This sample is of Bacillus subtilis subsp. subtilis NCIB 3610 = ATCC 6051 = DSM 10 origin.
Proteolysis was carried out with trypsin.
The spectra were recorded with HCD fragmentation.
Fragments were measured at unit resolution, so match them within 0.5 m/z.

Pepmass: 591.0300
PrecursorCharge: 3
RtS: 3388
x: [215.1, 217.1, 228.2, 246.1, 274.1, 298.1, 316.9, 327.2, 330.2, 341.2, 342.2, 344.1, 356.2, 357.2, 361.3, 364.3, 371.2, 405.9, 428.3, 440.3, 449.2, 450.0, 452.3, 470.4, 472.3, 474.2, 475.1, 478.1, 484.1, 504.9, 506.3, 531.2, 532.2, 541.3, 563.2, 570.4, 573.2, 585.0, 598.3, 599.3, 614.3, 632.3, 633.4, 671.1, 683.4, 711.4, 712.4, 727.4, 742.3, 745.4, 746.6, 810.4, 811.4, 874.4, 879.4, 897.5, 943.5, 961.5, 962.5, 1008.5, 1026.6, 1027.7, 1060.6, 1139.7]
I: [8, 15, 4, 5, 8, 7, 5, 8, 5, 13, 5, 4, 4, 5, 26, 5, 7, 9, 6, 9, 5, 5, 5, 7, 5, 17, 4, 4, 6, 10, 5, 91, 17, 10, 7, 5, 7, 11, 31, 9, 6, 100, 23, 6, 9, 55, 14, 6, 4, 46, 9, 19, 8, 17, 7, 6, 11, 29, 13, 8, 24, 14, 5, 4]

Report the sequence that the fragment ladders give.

A precursor at m/z 591.0300 with charge 3+ means a neutral mass of 1770.068 Da.

Series: y; read from: C-terminus; start: water plus a proton (19.018):
y2 274.1: +255.1 = possibly R + V
y3 361.3: +87.2 = S
y4 474.2: +112.9 = L/I
y5 531.2: +57.0 = G
y6 632.3: +101.1 = T
y7 745.4: +113.1 = L/I
y8 874.4: +129.0 = E
y9 961.5: +87.1 = S
y10 1060.6: +99.1 = V
Between the last y ion and the whole peptide (MH+): 710.5 = an open gap

Start at 1.007 (a proton) and follow the b series from the N-terminus:
b2 228.2: +227.2 = possibly A + R, or K/Q + V, or L/I + N
b3 341.2: +113.0 = L/I
b4 428.3: +87.1 = S
b5 541.3: +113.0 = L/I
b6 598.3: +57.0 = G
b7 711.4: +113.1 = L/I
b8 810.4: +99.0 = V
b9 897.5: +87.1 = S
b10 1026.6: +129.1 = E
b11 1139.7: +113.1 = L/I

Putting the steps together: <227.2>LSLGLVSELTGLS<255.1>. This is not a full sequence. Read L as L or I.

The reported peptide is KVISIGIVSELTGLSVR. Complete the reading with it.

- KV: calculated 227.163, observed 227.2
- VR: calculated 255.170, observed 255.1
Peptide mass: 1770.061 Da (calculated).

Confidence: 0.99
Assigned peaks: b4 2+ = 215.1; b2 = 228.2; y2 = 274.1; b3 = 341.2; y3-NH3 = 344.1; b7 2+ = 356.2; y3 = 361.3; b8 2+ = 405.9; b4 = 428.3; b9-H2O 2+ = 440.3; b9 2+ = 449.2; y4 = 474.2; y4 isotope = 475.1; b10-H2O 2+ = 504.9; y5 = 531.2; y5 isotope = 532.2; b5 = 541.3; parent-H2O 3+ = 585.0; b6 = 598.3; b6 isotope = 599.3; y6-H2O = 614.3; y6 = 632.3; y6 isotope = 633.4; a7 = 683.4; b7 = 711.4; b7 isotope = 712.4; y7-H2O = 727.4; y7 = 745.4; y7 isotope = 746.6; b8 = 810.4; b8 isotope = 811.4; y8 = 874.4; b9 = 897.5; y9-H2O = 943.5; y9 = 961.5; y9 isotope = 962.5; b10-H2O = 1008.5; b10 = 1026.6; b10 isotope = 1027.7; y10 = 1060.6; b11 = 1139.7